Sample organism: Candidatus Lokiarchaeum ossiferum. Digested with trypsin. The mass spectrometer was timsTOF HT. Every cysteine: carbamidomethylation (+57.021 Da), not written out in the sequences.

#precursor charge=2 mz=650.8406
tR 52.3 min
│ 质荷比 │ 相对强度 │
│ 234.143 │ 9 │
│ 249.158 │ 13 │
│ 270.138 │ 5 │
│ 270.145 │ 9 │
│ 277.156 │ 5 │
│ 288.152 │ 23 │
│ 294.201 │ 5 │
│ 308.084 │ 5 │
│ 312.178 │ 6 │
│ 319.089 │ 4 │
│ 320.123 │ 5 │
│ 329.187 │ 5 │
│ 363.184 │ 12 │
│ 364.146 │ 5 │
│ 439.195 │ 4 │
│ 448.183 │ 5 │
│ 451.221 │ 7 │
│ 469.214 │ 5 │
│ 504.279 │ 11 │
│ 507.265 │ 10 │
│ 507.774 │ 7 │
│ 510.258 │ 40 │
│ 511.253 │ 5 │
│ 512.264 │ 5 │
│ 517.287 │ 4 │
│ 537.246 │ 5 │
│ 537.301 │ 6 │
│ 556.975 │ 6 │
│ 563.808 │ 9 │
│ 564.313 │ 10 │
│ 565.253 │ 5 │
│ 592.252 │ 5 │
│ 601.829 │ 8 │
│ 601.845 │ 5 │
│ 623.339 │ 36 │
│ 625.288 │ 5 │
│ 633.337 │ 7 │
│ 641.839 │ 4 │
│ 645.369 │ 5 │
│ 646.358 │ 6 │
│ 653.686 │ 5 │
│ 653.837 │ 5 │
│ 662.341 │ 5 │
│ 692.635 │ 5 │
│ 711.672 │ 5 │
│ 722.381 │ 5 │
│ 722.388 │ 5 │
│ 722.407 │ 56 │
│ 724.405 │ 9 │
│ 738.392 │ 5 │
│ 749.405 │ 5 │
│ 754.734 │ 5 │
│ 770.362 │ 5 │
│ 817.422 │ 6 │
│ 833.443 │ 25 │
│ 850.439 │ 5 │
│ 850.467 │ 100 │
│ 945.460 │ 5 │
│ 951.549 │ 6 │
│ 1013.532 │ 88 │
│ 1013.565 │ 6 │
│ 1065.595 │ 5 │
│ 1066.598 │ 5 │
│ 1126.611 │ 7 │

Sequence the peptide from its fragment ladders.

Taking the precursor at m/z 650.8406 with its charge of 2+, we get a neutral mass of 1299.667 Da.

Series: y; read from: C-terminus; start: water plus a proton (19.018):
y2 234.143: +215.125 = a gap, perhaps K + S
y3 363.184: +129.041 = E
y4 510.258: +147.074 = F
y5 623.339: +113.081 = L/I
y6 722.407: +99.068 = V
y7 850.467: +128.060 = Q
y8 1013.532: +163.065 = Y
y9 1126.611: +113.079 = L/I
What is left from the last y ion to MH+: 174.06 = tentatively S + S

b series (read from the N-terminus; start 1.007, a proton):
b(n) 288.152: +287.145 = a gap, perhaps M + R, or T + W
b(n) 451.221: +163.069 = Y

Sequence with mass gaps: <174.06>LYQVLFE<215.125>. L is written for L/I.

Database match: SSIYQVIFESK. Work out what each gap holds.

174.06: SS, 174.064 by calculation
215.125: SK, 215.127 by calculation
Calculated mass 1299.671 Da; observed 1299.667 Da.

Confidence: very strong, 99%
What each peak is: y2+ 234.143 | internal IY-CO 249.158 | b3-H2O+ 270.145 | internal IY 277.156 | b3+ 288.152 | y5++ 312.178 | y3+ 363.184 | internal FES 364.146 | b4+ 451.221 | internal IYQV 504.279 | y8++ 507.265 | y4+ 510.258 | y9++ 563.808 | y9++ iso1 564.313 | y5+ 623.339 | p-H2O++ 641.839 | y6+ 722.407 | y7-NH3+ 833.443 | y7+ 850.467 | y8+ 1013.532 | y9+ 1126.611